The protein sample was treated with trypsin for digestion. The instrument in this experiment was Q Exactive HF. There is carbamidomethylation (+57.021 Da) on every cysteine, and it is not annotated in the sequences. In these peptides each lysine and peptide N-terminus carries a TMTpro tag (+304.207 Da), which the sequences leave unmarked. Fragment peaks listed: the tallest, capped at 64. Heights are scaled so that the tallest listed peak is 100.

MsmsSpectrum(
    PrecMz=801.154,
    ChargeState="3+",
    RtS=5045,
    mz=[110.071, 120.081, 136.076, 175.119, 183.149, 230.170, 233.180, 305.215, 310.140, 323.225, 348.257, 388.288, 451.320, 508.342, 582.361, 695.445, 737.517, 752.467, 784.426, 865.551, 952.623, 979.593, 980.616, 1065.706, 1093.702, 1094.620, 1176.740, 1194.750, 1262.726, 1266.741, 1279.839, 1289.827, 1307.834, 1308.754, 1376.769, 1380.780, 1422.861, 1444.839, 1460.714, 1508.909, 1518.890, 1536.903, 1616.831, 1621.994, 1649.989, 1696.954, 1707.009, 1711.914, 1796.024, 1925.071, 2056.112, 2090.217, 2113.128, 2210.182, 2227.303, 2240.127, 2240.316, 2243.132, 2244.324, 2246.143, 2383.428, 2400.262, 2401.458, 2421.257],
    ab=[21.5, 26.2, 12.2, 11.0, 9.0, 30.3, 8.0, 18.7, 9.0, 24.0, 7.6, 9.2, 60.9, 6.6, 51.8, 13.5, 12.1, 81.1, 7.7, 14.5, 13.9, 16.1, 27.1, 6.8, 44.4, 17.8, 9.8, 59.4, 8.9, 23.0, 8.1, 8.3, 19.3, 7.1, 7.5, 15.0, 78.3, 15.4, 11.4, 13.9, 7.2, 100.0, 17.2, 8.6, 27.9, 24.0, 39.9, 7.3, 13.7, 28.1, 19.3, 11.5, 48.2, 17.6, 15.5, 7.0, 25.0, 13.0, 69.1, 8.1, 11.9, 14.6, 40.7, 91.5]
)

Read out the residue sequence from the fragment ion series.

From precursor m/z 801.154 and charge 3+, the neutral mass comes to 2400.440 Da.

Beginning at water plus a proton (19.018), read the y ions from the C-terminus:
y1 451.320: +432.302 = K(+304.21)
y2 582.361: +131.041 = M
y3 695.445: +113.084 = L/I
y4 752.467: +57.022 = G
y5 865.551: +113.084 = L/I
y6 979.593: +114.042 = N
y7 1094.620: +115.027 = a gap consistent with D
y9 1308.754: +214.134 = possibly L/I + T (order not shown)
Remaining mass between the last y ion and MH+: 1092.69 = residues not identified by this step

b-ion ladder, read starting at the N-terminus, from a single proton (1.007):
b1 737.517: +736.510 = K(+304.21) with the terminal +304.21
b3 980.616: +243.099 = possibly D + Q, or E + N, or G + W (order not shown)
b4 1093.702: +113.086 = L/I
b5 1194.750: +101.048 = T
b6 1307.834: +113.084 = L/I
b7 1422.861: +115.027 = a gap consistent with D
b8 1536.903: +114.042 = N
b9 1649.989: +113.086 = L/I
b10 1707.009: +57.020 = G
Spacing between the final b ion and MH+ minus water: 676.43 = residues not identified by this step

Combined: K{243.099}LTL{115.027}NLGLMK. These steps give only the mass of each gap. Each L may be isoleucine.

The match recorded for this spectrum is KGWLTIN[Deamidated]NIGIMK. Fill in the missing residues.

243.099 Da is GW, whose residues add up to 243.101.
115.027 Da is N[Deamidated], whose residues add up to 115.027.
Peptide mass: 2400.438 Da (calculated).

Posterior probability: 0.99
Matched peaks:
451.320  y1
582.361  y2
695.445  y3
752.467  y4
865.551  y5
979.593  y6
1094.620  y7
1308.754  y9
737.517  b1
980.616  b3
1093.702  b4
1194.750  b5
1307.834  b6
1422.861  b7
1536.903  b8
1649.989  b9
1707.009  b10
1176.740  b5-H2O
1289.827  b6-H2O
1518.890  b8-H2O
952.623  a3
1065.706  a4
1279.839  a6
1508.909  a8
1621.994  a9
2401.458  p
305.215  intact tag